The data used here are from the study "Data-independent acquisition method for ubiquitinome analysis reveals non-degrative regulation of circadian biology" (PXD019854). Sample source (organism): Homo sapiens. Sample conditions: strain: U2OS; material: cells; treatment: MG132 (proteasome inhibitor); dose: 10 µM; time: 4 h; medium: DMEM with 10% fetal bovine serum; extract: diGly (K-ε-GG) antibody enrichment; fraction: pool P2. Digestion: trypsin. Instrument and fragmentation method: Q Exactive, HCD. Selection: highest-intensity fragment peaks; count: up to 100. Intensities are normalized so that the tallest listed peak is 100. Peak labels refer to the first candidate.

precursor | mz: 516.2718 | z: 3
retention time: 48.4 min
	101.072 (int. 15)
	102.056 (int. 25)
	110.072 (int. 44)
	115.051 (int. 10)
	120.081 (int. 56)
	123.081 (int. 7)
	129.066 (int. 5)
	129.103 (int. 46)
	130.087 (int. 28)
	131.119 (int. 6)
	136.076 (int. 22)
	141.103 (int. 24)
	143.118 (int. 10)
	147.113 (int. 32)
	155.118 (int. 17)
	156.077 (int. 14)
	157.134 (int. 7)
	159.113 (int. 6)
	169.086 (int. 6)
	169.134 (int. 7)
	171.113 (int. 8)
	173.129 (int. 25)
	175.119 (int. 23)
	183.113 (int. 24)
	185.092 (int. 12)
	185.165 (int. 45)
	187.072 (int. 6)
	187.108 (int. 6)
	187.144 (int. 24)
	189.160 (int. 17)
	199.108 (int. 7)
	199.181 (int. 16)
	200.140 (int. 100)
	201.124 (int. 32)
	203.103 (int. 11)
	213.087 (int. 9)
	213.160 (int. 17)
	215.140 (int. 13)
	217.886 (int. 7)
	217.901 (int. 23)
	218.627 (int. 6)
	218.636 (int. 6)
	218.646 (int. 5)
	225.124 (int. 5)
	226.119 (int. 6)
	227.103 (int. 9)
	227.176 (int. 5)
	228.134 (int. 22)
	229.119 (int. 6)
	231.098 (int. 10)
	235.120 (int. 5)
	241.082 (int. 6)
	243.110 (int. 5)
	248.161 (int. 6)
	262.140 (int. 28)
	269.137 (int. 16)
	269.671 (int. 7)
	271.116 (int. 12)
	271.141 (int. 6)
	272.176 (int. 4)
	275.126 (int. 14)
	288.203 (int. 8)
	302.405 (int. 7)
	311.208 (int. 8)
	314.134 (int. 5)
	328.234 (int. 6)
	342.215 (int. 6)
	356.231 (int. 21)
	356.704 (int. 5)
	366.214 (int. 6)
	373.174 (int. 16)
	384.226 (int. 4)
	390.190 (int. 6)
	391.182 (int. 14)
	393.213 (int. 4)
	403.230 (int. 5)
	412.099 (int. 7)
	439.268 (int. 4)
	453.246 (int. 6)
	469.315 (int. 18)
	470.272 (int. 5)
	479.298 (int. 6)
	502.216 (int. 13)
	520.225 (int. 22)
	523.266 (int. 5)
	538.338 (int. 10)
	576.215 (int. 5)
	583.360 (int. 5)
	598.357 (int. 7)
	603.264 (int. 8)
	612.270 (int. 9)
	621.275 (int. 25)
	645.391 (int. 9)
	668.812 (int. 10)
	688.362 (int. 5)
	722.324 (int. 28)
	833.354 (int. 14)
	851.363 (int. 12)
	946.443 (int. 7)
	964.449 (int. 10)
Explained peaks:
mz,ion
147.113,y1+ +K
262.140,y2+ +D
391.182,y3+ +E
520.225,y4+ +E
621.275,y5+ +T
722.324,y6+ +T
851.363,y7+ +E
964.449,y8+ +L
228.134,b2+ +NI
470.272,b3+ +K[GG]
583.360,b4+ +L
129.103,y1-H2O+
130.087,y1-NH3+
373.174,y3-H2O+
502.216,y4-H2O+
603.264,y5-H2O+
833.354,y7-H2O+
946.443,y8-H2O+
453.246,b3-NH3+
200.140,a2+
469.315,internal IK[GG]L
598.357,internal K[GG]LLE
102.056,immonium E
Suggested sequence: NIK[GG]LLETTEEDK, 99%
Molecular formula: C65H111N17O26 | Bonds covered: 10 of 11 | Source protein: tRNA methyltransferase 10 homolog C (TRMT10C, Q7L0Y3) | Organism: Homo sapiens | Order not fixed by the main ion series: N1-I2